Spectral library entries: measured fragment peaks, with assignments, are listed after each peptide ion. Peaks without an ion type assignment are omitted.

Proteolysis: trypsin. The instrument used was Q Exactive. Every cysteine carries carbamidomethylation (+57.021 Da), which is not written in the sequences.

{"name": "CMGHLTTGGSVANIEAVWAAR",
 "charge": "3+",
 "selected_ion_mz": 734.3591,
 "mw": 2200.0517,
 "mz": [159.09,175.12,186.09,197.13,203.10,215.14,243.13,317.19,486.16,503.27,599.24,602.34,673.38,700.29,802.42,915.38,915.50,984.40,1002.41,1029.54,1083.56,1100.58,1172.52,1286.56],
 "intensity": [8,30,8,5,5,6,15,17,5,35,16,19,70,6,100,7,25,32,27,22,9,29,5,7],
 "ion": ["immonium W","y1","int. AN","int. LT-H2O","int. TT","int. LT","int. IE","y3","b4","y4","b5","y5","y6","b6","y7","b9","y8","b10-H2O","b10","y9","y10-NH3","y10","b12","b13"]}
Confidence: very strong

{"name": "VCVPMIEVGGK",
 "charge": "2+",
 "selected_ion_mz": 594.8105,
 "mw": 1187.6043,
 "mz": [84.05,84.08,86.10,102.06,104.05,129.10,130.09,133.04,147.11,232.11,260.11,261.16,342.18,359.17,360.22,471.23,489.27,570.30,602.35,733.39,830.45,929.51],
 "intensity": [9,13,47,7,6,22,9,6,19,33,100,9,7,8,17,18,9,12,8,5,74,17],
 "ion": ["immonium E-H2O","immonium K-NH3","immonium L/I","immonium E","immonium M","y1-H2O","y1-NH3","immonium C(cam)","y1","a2","b2","y3","int. PMI","b3","y4","int. PMIE","y5","int. PMIEV","y6","y7","y8","y9"]}
Confidence: very strong

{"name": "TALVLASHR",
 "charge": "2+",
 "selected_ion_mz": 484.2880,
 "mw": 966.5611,
 "mz": [72.08,74.06,86.10,110.07,145.10,155.08,157.13,173.09,175.12,185.13,185.17,213.16,268.17,286.18,296.14,357.25,385.24,453.22,470.25,583.33,665.37,682.40,795.49],
 "intensity": [14,5,100,13,33,2,4,46,8,2,20,8,2,28,1,3,5,1,31,47,1,37,11],
 "ion": ["immonium V","a1","immonium L/I","immonium H","a2","b2-H2O","int. AL-CO","b2","y1","int. AL","int. LV-CO","int. LV","b3-H2O","b3","int. ASH","a4","b4","y4-NH3","y4","y5","y6-NH3","y6","y7"]}
Confidence: very strong

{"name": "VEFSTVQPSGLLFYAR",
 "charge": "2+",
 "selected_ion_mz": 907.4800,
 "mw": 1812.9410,
 "mz": [136.08,175.12,201.12,228.14,229.12,235.11,246.16,325.19,376.19,409.22,546.26,556.29,669.37,839.48,1023.56,1133.61,1134.59,1151.62,1250.69,1351.74,1438.76,1585.83],
 "intensity": [18,13,23,3,35,6,3,3,10,4,12,4,4,4,100,4,10,49,24,10,10,4],
 "ion": ["immonium Y","y1","a2","int. VQ","b2","int. FS","y2","int. VQP","b3","y3","b5-H2O","y4","y5","y7","y9","y10-H2O","y10-NH3","y10","y11","y12","y13","y14"]}
Confidence: very strong